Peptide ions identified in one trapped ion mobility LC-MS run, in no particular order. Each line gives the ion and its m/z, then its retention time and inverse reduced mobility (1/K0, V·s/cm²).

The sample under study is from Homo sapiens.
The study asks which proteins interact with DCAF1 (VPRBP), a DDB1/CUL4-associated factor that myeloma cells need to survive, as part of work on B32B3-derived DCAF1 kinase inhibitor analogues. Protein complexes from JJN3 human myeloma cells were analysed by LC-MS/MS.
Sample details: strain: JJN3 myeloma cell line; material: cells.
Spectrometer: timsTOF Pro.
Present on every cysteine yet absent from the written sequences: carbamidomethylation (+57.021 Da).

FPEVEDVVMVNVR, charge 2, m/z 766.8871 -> 1/K0 1.015, RT 94.3 min
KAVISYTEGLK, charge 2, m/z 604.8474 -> 1/K0 0.924, RT 48.9 min
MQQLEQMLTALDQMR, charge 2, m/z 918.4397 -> 1/K0 1.112, RT 107.3 min
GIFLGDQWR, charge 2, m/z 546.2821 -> 1/K0 0.872, RT 81.3 min
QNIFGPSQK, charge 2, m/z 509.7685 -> 1/K0 0.842, RT 41.5 min
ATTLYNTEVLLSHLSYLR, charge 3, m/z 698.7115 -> 1/K0 0.958, RT 103.9 min
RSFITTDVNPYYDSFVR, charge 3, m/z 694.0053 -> 1/K0 0.884, RT 89.6 min
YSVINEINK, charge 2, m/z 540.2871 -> 1/K0 0.857, RT 55.6 min
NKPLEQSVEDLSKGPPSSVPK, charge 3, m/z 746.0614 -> 1/K0 0.965, RT 65.4 min
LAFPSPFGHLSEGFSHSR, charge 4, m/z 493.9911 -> 1/K0 0.832, RT 88.9 min
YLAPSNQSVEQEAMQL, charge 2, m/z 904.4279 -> 1/K0 1.093, RT 92.0 min
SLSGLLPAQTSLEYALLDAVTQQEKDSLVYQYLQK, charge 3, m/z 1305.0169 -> 1/K0 1.238, RT 116.8 min
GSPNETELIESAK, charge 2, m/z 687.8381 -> 1/K0 0.977, RT 55.7 min
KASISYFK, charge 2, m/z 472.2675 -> 1/K0 0.823, RT 37.8 min
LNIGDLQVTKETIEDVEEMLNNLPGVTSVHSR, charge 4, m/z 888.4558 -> 1/K0 1.037, RT 116.8 min
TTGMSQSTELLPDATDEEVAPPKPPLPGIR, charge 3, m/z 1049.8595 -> 1/K0 1.062, RT 92.9 min
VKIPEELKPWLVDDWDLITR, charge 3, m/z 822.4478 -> 1/K0 0.963, RT 106.5 min
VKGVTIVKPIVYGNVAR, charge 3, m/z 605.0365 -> 1/K0 0.880, RT 61.3 min
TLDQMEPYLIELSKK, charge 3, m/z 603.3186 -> 1/K0 0.880, RT 91.7 min
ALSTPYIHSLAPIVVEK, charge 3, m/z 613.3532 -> 1/K0 0.873, RT 86.9 min
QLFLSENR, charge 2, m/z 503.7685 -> 1/K0 0.838, RT 53.1 min
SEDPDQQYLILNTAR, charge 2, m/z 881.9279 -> 1/K0 1.074, RT 77.3 min
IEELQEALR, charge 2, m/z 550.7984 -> 1/K0 0.880, RT 61.1 min
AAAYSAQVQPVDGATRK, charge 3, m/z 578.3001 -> 1/K0 0.857, RT 41.5 min
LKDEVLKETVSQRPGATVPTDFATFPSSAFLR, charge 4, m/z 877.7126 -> 1/K0 0.958, RT 94.0 min
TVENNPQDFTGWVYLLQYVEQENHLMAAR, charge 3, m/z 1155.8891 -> 1/K0 1.086, RT 115.0 min
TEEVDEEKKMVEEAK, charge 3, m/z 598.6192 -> 1/K0 0.858, RT 47.1 min
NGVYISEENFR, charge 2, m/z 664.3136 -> 1/K0 0.948, RT 63.5 min
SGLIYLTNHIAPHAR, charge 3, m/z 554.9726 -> 1/K0 0.842, RT 62.4 min
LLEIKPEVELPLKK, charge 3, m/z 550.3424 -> 1/K0 0.868, RT 78.3 min
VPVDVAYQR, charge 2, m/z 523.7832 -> 1/K0 0.827, RT 47.6 min
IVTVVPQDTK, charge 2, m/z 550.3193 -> 1/K0 0.852, RT 47.2 min
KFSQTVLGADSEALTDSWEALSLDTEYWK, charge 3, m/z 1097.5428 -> 1/K0 1.109, RT 112.7 min
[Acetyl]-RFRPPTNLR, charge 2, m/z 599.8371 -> 1/K0 0.903, RT 76.5 min
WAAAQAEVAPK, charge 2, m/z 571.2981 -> 1/K0 0.902, RT 47.2 min
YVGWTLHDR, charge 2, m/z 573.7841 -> 1/K0 0.892, RT 51.4 min
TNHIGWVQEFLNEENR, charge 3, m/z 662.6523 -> 1/K0 0.846, RT 91.3 min
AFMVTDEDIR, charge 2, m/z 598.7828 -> 1/K0 0.882, RT 67.6 min
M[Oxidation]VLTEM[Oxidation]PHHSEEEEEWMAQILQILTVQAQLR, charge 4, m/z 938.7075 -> 1/K0 1.108, RT 113.5 min
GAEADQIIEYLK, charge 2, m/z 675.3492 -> 1/K0 0.993, RT 89.3 min
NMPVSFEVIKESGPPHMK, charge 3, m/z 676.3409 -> 1/K0 0.921, RT 74.4 min
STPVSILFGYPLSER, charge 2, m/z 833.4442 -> 1/K0 1.072, RT 103.2 min
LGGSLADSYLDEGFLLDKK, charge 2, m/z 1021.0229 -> 1/K0 1.286, RT 95.7 min
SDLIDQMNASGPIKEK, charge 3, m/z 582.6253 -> 1/K0 0.847, RT 67.2 min
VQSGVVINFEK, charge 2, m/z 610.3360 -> 1/K0 0.896, RT 64.5 min
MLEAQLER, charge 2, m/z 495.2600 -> 1/K0 0.837, RT 48.7 min
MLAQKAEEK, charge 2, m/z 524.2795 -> 1/K0 0.857, RT 44.5 min
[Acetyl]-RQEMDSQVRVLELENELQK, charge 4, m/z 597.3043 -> 1/K0 0.870, RT 72.6 min
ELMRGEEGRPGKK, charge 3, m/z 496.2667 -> 1/K0 0.782, RT 11.4 min
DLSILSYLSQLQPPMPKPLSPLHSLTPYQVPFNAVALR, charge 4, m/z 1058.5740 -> 1/K0 1.032, RT 115.9 min
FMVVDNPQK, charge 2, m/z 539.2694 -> 1/K0 0.853, RT 49.7 min
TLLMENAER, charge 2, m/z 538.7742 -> 1/K0 0.855, RT 49.1 min
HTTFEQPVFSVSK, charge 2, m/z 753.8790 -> 1/K0 1.002, RT 60.9 min
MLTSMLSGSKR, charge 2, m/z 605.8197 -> 1/K0 0.920, RT 47.5 min
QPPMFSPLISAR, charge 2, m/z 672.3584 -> 1/K0 0.952, RT 85.1 min
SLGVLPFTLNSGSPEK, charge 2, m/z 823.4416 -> 1/K0 1.023, RT 94.1 min
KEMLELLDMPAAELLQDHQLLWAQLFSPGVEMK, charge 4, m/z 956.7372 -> 1/K0 1.119, RT 117.4 min
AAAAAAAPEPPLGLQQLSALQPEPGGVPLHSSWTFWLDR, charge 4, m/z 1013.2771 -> 1/K0 1.000, RT 111.7 min
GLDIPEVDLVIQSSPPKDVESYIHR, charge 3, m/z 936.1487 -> 1/K0 0.979, RT 105.1 min
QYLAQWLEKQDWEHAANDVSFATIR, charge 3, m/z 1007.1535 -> 1/K0 1.044, RT 101.6 min